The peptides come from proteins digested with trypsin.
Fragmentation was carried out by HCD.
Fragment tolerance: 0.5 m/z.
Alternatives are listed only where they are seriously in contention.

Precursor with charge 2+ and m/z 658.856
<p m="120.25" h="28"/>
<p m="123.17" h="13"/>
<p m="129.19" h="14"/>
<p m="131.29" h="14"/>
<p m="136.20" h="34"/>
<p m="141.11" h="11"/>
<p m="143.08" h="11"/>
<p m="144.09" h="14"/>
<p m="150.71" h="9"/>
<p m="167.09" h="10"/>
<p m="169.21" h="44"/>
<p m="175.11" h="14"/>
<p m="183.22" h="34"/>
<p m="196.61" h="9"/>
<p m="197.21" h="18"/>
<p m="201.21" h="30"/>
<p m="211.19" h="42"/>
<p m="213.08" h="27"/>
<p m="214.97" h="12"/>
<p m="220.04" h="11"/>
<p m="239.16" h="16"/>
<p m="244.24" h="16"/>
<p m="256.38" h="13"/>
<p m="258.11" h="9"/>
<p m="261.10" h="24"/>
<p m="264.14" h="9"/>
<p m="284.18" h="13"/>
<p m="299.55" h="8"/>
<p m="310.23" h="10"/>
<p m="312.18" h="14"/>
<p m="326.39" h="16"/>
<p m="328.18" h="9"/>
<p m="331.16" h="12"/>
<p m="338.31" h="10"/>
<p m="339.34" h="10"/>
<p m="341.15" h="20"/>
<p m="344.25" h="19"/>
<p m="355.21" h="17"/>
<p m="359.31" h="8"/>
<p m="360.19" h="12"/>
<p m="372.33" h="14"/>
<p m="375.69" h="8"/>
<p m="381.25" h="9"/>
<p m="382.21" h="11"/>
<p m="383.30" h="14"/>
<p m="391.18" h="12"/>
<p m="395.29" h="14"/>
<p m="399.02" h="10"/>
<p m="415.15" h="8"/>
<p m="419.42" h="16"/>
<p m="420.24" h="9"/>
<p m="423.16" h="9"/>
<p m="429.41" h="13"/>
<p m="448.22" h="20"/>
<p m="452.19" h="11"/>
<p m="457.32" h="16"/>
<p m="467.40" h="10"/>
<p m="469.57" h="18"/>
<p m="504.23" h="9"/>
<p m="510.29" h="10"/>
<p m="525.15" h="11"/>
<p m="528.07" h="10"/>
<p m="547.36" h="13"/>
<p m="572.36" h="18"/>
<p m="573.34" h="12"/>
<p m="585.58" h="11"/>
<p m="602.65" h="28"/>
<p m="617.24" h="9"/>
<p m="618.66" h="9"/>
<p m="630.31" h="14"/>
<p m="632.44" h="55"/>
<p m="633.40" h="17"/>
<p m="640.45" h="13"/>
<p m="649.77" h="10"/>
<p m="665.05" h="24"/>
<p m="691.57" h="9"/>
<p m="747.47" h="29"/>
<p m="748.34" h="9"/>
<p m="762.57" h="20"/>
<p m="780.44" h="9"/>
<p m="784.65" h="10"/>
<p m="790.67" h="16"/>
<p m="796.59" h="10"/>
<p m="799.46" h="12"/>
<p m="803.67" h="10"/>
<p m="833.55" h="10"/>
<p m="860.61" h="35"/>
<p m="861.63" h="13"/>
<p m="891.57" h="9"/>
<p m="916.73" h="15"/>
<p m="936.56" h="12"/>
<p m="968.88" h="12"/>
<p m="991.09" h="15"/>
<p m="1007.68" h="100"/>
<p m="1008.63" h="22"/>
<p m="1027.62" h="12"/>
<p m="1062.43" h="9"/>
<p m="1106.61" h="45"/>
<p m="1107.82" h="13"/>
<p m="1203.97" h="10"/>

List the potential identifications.
IPVFLDSPMAAR [99%]

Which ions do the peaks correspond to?
1007.68: y9, 632.44: y6, 1106.61: y10, 211.19: b2, 860.61: y8, 183.22: a2, 747.47: y7, 120.25: imm F, 602.65: y11^2+, 1008.63: y9 M+1, 448.22: y4, 633.40: y6 M+1, 457.32: b4, 175.11: y1, 429.41: a4, 861.63: y8 M+1, 310.23: b3, 748.34: y7 M+1